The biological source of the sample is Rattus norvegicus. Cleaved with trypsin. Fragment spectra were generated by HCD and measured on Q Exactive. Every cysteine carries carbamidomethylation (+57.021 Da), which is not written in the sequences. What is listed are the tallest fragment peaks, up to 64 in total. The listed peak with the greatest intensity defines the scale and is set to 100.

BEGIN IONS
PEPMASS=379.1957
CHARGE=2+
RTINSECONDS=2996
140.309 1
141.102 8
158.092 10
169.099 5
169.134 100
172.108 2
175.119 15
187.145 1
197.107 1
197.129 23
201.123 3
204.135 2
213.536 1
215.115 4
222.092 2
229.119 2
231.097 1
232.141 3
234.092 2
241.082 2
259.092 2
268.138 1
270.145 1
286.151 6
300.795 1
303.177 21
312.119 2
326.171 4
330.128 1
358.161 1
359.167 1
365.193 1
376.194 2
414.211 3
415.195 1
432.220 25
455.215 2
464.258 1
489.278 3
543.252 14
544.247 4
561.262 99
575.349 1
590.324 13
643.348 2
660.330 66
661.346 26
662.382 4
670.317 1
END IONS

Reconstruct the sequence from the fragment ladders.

The neutral mass is 756.377 Da for the 2+ precursor at m/z 379.1957.

y series, reading in from the C-terminus, initial value water plus a proton (19.018):
y1 175.119: +156.101 = R
y2 232.141: +57.022 = G
y3 303.177: +71.036 = A
y4 432.220: +129.043 = E
y5 561.262: +129.042 = E
y6 660.330: +99.068 = V
Spacing between the final y ion and MH+: 97.05 = P

From a start of one proton (1.007), the b ions read from the N-terminal end:
b2 197.129: +196.122 = a gap consistent with P + V
b3 326.171: +129.042 = E
b4 455.215: +129.044 = E
Spacing between the final b ion and MH+ minus water: 284.16 = a gap consistent with Q + R

The spectrum matches PVEEAGR, whose calculated mass is 756.377 Da.

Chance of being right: 0.99
Ion assignments:
158.092 → y1-NH3+
169.134 → a2+
175.119 → y1+
197.129 → b2+
201.123 → internal-VE-CO
215.115 → y2-NH3+
229.119 → internal-VE
231.097 → internal-EE-CO
232.141 → y2+
241.082 → internal-EE-H2O
259.092 → internal-EE
286.151 → y3-NH3+
303.177 → y3+
312.119 → internal-EEA-H2O
326.171 → b3+
330.128 → internal-EEA
358.161 → internal-VEE
414.211 → y4-H2O+
415.195 → y4-NH3+
432.220 → y4+
455.215 → b4+
543.252 → y5-H2O+
561.262 → y5+
660.330 → y6+